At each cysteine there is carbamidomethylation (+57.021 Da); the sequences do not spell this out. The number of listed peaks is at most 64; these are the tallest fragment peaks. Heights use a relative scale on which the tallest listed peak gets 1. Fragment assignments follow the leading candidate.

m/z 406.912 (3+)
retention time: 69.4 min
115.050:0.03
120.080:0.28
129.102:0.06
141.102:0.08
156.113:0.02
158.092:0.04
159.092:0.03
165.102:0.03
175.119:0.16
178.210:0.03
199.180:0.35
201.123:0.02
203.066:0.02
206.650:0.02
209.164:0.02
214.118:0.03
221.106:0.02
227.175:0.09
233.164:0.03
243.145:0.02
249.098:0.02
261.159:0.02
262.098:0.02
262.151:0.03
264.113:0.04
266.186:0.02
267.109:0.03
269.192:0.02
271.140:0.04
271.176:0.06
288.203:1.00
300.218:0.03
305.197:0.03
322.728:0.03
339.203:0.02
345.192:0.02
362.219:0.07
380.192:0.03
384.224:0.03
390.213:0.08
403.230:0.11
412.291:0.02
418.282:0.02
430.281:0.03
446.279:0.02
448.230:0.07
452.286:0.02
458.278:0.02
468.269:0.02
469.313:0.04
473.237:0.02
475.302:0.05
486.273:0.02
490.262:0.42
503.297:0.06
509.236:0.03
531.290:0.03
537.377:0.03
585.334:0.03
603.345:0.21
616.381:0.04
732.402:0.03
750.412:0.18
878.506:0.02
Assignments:
288.203	y2
490.262	y4
199.180	a2
120.080	imm F
603.345	y5
750.412	y6
175.119	y1
403.230	y3
227.175	b2
390.213	int K(+114.04)F
362.219	int K(+114.04)F-CO
271.176	y2-NH3
503.297	int IK(+114.04)F
616.381	b4
469.313	b3
158.092	y1-NH3
732.402	y6-H2O
233.164	int FL-CO
585.334	y5-H2O
201.123	int LS
261.159	int FL
452.286	b3-NH3
203.066	int SD
209.164	b2-H2O
473.237	y4-NH3
Peptide call: LIK(+114.04)FLSDLR
Estimated probability: 99%
Competing matches: none
Molecular formula: C56H95N15O15
Calculated mass: 1217.7132 Da
Matched intensity: 75%
Bonds covered: 7 of 8
Taxon: Homo sapiens
Measured neutral mass: 1217.714 Da

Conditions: Organism: Homo sapiens. The study maps ubiquitylation sites in the ubiquitin ligase mysterin by ubiquitin remnant (K-ε-GG) profiling. HEK293T cells transiently expressed FLAG-tagged wild-type mysterin or its RING finger, RZ finger, ATPase, or combined mutants, or an empty mock control, each in duplicate. Sample conditions: strain: HEK293T; material: cells; genotype: mysterin RZ finger mutant (H4509A) overexpression; extract: K-ε-GG ubiquitin remnant peptide enrichment. Digestion protease: trypsin. The mass spectrometer used was Orbitrap Fusion Lumos, with HCD as the fragmentation method.